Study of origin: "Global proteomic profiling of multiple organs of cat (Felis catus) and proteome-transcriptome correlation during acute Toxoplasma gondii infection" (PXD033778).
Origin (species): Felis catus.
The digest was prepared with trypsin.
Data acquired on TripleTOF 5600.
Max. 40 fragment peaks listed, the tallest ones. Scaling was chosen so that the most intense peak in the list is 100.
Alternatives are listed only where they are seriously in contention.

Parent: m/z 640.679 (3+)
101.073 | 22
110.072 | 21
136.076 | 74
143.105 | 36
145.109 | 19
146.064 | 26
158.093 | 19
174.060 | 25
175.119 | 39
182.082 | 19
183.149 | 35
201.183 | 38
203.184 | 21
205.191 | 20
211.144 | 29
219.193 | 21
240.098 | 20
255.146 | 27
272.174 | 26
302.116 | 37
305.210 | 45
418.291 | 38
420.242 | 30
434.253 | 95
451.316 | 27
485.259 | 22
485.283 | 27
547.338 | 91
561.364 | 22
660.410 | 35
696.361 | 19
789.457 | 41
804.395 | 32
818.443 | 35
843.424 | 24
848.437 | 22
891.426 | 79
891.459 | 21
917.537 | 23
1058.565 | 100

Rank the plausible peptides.
(ac)-MQAGK(itraq8)PILYSYFR (prob. 99%)

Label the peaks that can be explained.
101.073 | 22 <imm. Q>
110.072 | 21 <?>
136.076 | 74 <imm. Y>
143.105 | 36 <?>
145.109 | 19 <?>
146.064 | 26 <a1>
158.093 | 19 <y1-NH3>
174.060 | 25 <b1>
175.119 | 39 <y1>
182.082 | 19 <?>
183.149 | 35 <?>
201.183 | 38 <?>
203.184 | 21 <?>
205.191 | 20 <?>
211.144 | 29 <?>
219.193 | 21 <?>
240.098 | 20 <?>
255.146 | 27 <?>
272.174 | 26 <?>
302.116 | 37 <b2>
305.210 | 45 <?>
418.291 | 38 <?>
420.242 | 30 <?>
434.253 | 95 <?>
451.316 | 27 <?>
485.259 | 22 <y3>
485.283 | 27 <?>
547.338 | 91 <?>
561.364 | 22 <?>
660.410 | 35 <?>
696.361 | 19 <?>
789.457 | 41 <?>
804.395 | 32 <?>
818.443 | 35 <?>
843.424 | 24 <?>
848.437 | 22 <y6>
891.426 | 79 <?>
891.459 | 21 <?>
917.537 | 23 <?>
1058.565 | 100 <y8>

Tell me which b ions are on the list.
b1 and b2.

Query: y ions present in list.
y1, y3, y6 and y8.

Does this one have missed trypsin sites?
None were missed.